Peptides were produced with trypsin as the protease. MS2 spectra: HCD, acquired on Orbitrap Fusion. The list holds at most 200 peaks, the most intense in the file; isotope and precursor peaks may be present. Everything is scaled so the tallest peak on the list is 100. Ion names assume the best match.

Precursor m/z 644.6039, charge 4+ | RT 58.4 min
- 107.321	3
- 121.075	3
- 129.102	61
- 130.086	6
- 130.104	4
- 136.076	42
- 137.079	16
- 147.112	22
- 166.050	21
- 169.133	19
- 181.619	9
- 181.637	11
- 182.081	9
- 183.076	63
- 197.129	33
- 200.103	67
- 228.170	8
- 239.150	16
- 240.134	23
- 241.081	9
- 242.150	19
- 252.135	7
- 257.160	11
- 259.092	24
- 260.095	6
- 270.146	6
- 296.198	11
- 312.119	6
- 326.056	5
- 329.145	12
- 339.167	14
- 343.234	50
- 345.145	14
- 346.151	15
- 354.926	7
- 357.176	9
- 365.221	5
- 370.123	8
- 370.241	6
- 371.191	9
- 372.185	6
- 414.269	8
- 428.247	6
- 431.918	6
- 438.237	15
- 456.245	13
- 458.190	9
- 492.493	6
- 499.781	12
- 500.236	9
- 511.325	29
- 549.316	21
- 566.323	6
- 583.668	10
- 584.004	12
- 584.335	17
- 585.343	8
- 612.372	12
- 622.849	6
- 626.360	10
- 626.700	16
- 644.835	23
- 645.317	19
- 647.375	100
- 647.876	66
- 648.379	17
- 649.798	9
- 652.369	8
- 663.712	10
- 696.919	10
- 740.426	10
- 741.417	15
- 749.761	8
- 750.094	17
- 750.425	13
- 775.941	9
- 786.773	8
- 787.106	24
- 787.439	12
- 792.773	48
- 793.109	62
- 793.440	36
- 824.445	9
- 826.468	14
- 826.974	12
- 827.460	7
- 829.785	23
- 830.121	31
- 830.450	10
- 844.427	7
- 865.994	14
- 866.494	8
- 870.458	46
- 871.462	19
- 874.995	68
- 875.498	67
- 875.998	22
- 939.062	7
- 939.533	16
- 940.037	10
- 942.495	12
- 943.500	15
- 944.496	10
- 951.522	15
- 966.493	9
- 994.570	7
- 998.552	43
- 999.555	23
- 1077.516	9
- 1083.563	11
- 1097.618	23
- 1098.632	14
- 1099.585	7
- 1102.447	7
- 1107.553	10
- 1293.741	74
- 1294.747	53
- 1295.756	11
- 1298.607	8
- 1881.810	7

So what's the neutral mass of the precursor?
Evaluating 4 × (m/z − 1.00728) gives 2574.386 Da.

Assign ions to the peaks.
y1 147.11 | y3 343.23 | y4 414.27 | y5 511.33 | y6 612.37 | y7 741.42 | y8 870.46 | y9 998.55 | y9++ 499.78 | y10 1097.62 | y10++ 549.32 | y12 1293.74 | y12++ 647.38 | y12+++ 431.92 | y14++ 740.43 | y15++ 775.94 | y16++ 826.47 | y17++ 875.00 | y17+++ 583.67 | y18+++ 626.36 | y21+++ 749.76 | y22+++ 792.77 | b2 200.10 | b3 329.15 | b4 458.19 | y1-H2O 129.10 | y1-NH3 130.09 | y2-H2O 228.17 | y17-H2O++ 865.99 | b2-NH3 183.08 | b3-NH3 312.12 | internal-VP-CO 169.13 | internal-VP 197.13 | internal-EE-H2O 241.08 | internal-IQ 242.15 | internal-PTA-H2O 252.14 | internal-QK 257.16 | internal-EE 259.09 | internal-PTA 270.15 | internal-VPV 296.20 | internal-PTAS 357.18 | internal-PAPV 365.22 | internal-EIQ 371.19 | internal-PTASV 456.25 | internal-QEEI 500.24 | y1-H2O isotope 130.10 | internal-EE isotope 260.10 | y17+++ isotope 584.00 | y17+++ 2nd isotope 584.34 | y18+++ isotope 626.70 | y12++ isotope 647.88 | y12++ 2nd isotope 648.38 | y21+++ isotope 750.09 | y21+++ 2nd isotope 750.43 | y22+++ isotope 793.11 | y22+++ 2nd isotope 793.44 | y16++ isotope 826.97 | y17-H2O++ isotope 866.49 | y8 isotope 871.46 | y17++ isotope 875.50 | y17++ 2nd isotope 876.00 | y9 isotope 999.56 | y12 isotope 1294.75 | y12 2nd isotope 1295.76

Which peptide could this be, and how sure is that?
1. AQEEIQKPTASVPVVKEETPAPVK (confidence 0.99)

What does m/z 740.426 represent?
For m/z 740.426, the assignment is y14++: the last 14 residues (SVPVVKEETPAPVK), charge 2+.